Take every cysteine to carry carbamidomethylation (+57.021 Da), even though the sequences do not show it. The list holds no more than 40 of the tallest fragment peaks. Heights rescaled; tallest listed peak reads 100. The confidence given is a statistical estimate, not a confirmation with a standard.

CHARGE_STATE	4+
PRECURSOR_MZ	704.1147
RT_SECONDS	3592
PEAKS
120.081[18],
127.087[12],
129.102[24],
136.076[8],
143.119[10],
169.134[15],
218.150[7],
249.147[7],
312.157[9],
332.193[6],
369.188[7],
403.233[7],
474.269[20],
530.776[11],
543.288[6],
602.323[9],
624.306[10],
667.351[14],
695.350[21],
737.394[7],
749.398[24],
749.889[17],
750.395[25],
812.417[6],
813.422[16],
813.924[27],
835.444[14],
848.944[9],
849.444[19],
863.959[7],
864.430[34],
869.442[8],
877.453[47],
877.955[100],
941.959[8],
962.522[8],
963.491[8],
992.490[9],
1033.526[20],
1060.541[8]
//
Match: RHCAVLYNVRLDQAGPVDFQAANAK
Estimated probability: 0.99
Mods: only the fixed ones
Elemental formula: C122H193N39O36S
Monoisotopic mass: 2812.4191 Da
Intensity explained: 48%
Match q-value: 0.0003
Source protein: Titin (TTN, A0ABM5EUM0)
Protein positions: 14232-14256
Taxon: Pogona vitticeps
Ions assigned:
120.081,imm F
129.102,y1-H2O
136.076,imm Y
218.150,y2
312.157,internal PVD
332.193,y3
403.233,y4
474.269,y5
530.776,y10²⁺
602.323,y6
624.306,b5
737.394,b6
749.398,y7
813.422,b13²⁺
813.924,b13²⁺ iso1
848.944,b14²⁺
864.430,y8
877.453,b15²⁺
963.491,y9
1060.541,y10

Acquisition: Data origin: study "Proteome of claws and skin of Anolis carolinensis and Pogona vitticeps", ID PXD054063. Species in the dataset: Anolis carolinensis and Pogona vitticeps. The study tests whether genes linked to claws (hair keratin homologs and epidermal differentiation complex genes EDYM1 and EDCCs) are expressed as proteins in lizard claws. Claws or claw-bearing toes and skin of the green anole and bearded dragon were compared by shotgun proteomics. Sample details: material: back skin. The peptides result from digestion with trypsin. Spectra were acquired by HCD fragmentation; the instrument was Orbitrap Exploris 480.